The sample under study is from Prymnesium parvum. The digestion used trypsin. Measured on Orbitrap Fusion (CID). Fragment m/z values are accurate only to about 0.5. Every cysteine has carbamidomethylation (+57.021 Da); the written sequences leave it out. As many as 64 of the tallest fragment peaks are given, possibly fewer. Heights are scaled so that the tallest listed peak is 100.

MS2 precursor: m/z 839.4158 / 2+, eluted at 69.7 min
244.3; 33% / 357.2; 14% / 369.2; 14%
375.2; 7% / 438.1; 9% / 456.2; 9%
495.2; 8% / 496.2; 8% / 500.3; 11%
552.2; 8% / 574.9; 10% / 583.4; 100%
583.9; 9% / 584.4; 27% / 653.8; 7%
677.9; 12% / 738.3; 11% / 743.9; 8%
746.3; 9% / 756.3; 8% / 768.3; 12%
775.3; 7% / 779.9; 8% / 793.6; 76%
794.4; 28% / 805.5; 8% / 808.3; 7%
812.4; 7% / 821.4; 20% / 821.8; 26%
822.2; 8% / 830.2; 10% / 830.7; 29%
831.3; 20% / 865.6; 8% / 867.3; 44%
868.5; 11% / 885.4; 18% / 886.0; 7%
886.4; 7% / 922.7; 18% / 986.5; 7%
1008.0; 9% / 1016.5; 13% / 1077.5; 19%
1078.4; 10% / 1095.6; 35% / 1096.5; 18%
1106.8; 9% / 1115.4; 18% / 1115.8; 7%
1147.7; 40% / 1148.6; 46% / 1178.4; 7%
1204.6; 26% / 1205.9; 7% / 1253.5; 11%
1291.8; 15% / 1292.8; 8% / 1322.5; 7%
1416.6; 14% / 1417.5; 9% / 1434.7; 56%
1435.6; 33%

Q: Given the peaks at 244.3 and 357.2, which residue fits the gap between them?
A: The peaks are 112.9 apart, matching leucine or isoleucine (L/I) with residue mass 113.1.

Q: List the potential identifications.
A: {"EEQSGPQEPLPEIPK": "very strong"}

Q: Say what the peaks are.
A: 583.4: y5; 793.6: y7; 1434.7: b13; 867.3: b8-H2O; 1147.7: y10; 1095.6: b10; 1435.6: b13 isotope; 244.3: y2; 830.7: precursor-H2O++; 794.4: y7 isotope; 1204.6: y11; 1077.5: b10-H2O; 922.7: y8; 1096.5: b10 isotope; 885.4: b8; 1291.8: y12; 369.2: b3-H2O; 1416.6: b13-H2O; 357.2: y3; 738.3: b7-H2O; 1078.4: b10-H2O isotope; 1417.5: b13-H2O isotope; 456.2: b4-H2O; 1292.8: y12 isotope; 756.3: b7

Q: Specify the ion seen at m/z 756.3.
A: m/z 756.3: b7, the first 7 residues (EEQSGPQ), charge 1+.

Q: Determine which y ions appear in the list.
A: y2, y3, y5, y7, y8, y10, y11 and y12.

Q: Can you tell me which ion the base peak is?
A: m/z 583.4 = y5; the last 5 residues (PEIPK), charge 1+.